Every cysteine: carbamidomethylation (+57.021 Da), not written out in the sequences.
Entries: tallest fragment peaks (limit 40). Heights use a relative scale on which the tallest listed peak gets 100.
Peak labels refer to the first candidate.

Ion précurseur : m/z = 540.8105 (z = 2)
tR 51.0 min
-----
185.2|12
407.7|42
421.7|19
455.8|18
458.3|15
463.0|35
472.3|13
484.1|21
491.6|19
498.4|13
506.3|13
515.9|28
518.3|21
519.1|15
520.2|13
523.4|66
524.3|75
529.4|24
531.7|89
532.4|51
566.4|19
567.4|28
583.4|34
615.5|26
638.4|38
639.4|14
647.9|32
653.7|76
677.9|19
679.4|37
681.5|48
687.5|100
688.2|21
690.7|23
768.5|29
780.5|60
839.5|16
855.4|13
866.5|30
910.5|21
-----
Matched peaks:
mz,ion
566.4,y6
681.5,y7 +D
768.5,y8 +S
839.5,y9 +A
910.5,y10 +A
455.8,y10^2
855.4,b10
531.7,precursor-H2O^2
Candidates, best first:
1) GIAASDGVAIAK(+8.01) (0.99)
Modified residues: a heavy SILAC label on K12
Elemental formula: C40[13C]6H81N11[15N]2O16
Calculated monoisotopic mass: 1079.6066 Da
Backbone bonds with an ion: 6 of 11
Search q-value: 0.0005

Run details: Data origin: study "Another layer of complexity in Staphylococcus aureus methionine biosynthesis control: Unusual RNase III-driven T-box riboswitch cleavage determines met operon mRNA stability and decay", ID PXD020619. The origin of the sample is Staphylococcus aureus subsp. aureus str. Newman. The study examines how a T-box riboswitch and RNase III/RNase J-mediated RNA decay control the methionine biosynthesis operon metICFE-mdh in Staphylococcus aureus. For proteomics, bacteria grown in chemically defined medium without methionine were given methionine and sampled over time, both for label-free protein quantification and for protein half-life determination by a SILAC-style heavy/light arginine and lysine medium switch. Proteins were proteolysed with trypsin. The spectra were recorded with CID fragmentation. Fragment m/z values are accurate only to about 0.5.